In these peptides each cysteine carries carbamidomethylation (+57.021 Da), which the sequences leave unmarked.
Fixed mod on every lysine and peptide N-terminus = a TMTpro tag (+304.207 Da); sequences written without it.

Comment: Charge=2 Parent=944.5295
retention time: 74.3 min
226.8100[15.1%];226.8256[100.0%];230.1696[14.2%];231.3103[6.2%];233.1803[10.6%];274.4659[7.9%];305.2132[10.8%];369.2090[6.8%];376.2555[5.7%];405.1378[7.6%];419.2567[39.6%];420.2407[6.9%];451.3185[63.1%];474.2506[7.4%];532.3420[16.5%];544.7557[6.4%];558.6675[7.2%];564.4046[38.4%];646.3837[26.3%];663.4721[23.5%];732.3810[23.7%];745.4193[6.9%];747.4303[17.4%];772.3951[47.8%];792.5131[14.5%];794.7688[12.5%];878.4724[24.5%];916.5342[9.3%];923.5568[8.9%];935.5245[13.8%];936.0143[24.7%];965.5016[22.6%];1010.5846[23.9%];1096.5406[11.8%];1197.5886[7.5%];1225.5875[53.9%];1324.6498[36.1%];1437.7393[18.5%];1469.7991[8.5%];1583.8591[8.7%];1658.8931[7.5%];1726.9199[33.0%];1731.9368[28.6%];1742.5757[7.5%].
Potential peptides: {"NLNTMSMEVIK": 0.99}
Monoisotopic mass: 1887.0455 Da
Share of listed intensity explained: 57%
Protein: ABC-type multidrug transport system substrate-binding protein (Bd1770, Q6MM72)
Location: 192-202
Measured neutral mass: 1887.044 Da
What each peak is: whole tag = 305.21 | b1+ = 419.26 | y1+ = 451.32 | b2+ = 532.34 | y2+ = 564.40 | b3+ = 646.38 | y3+ = 663.47 | b4+ = 747.43 | y4+ = 792.51 | b5+ = 878.47 | y5+ = 923.56 | prec-H2O++ = 935.52 | prec-NH3++ = 936.01 | b6+ = 965.50 | y6+ = 1010.58 | b7+ = 1096.54 | a8+ = 1197.59 | b8+ = 1225.59 | b9+ = 1324.65 | b10+ = 1437.74 | y10+ = 1469.80

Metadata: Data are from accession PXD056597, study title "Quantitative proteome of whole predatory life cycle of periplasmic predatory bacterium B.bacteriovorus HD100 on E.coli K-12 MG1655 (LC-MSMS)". Species: Bdellovibrio bacteriovorus HD100. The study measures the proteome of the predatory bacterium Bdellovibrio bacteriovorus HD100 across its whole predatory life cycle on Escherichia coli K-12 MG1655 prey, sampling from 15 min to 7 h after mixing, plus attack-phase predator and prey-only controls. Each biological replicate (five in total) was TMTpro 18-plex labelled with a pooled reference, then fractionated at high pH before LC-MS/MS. Experimental condition: strain: HD100 and K-12 MG1655; material: cell pellet; genotype: wild type; medium: Ca/HEPES buffer. Proteins were subjected to digestion with trypsin. The spectra were recorded on Orbitrap Fusion Lumos.